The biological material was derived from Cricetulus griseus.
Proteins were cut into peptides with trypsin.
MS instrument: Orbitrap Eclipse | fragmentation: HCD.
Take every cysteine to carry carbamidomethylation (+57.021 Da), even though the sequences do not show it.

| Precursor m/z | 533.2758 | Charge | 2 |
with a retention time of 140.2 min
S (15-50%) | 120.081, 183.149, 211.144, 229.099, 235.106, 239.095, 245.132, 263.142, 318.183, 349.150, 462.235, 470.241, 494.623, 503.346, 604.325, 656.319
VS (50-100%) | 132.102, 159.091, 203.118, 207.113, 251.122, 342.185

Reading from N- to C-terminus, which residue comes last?
L/I (leucine or isoleucine).

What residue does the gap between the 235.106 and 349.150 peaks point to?
Gap of 114.044 observed, consistent with residue mass 114.043 for asparagine (N).

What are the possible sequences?
SFNLPMLML (99%)

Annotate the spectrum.
| m/z | ion |
|---|---|
| 120.081 | imm F |
| 132.102 | y1 |
| 207.113 | a2 |
| 235.106 | b2 |
| 245.132 | y2-H2O |
| 263.142 | y2 |
| 342.185 | internal-LPM |
| 349.150 | b3 |
| 462.235 | b4 |
| 604.325 | y5 |

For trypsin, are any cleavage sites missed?
Zero.

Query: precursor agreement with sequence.
By calculation the m/z is 533.2772, which means an error of -2.6 ppm.

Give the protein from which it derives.
Histone deacetylase (H671_3g11260, A0A061I5X4), residues 290 to 298 (other genes whose proteins hold it: 5).